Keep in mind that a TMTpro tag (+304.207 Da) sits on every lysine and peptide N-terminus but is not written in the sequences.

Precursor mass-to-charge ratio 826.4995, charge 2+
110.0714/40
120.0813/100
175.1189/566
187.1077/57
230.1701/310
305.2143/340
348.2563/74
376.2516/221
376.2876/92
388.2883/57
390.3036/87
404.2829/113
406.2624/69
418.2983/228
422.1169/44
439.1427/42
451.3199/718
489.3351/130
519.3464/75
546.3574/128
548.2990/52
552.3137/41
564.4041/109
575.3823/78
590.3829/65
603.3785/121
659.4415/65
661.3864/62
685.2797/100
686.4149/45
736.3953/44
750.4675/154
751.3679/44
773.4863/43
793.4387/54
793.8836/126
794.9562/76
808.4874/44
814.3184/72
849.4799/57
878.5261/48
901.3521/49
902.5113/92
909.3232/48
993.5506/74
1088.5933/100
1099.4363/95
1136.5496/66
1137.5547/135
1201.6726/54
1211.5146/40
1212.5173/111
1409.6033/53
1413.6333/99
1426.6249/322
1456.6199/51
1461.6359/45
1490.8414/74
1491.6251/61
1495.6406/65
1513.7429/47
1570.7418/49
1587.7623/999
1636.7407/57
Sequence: LQLNEGELK
Confidence: 99%
Other possibilities: nothing close
Error: +2.6 ppm; Explained intensity: 27%; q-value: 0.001; From protein: Polypeptide N-acetylgalactosaminyltransferase 4 (Galnt4, O08832); Species: Mus musculus
Fragment assignments:
y1 451.3199
y2 564.4041
y4 750.4675
y6 993.5506
b1 418.2983
b2 546.3574
b3 659.4415
b4 773.4863
b7 1088.5933
b8 1201.6726
a1 390.3036
whole tag 305.2143

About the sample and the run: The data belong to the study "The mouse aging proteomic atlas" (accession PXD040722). The sample originates from Mus musculus. Recorded for this sample: strain: C57BL/6J; genotype: wild type; mixed in run: ages 6, 15, 24 and 30 months. The proteins had been digested by trypsin. Spectra were acquired on Orbitrap Fusion Lumos.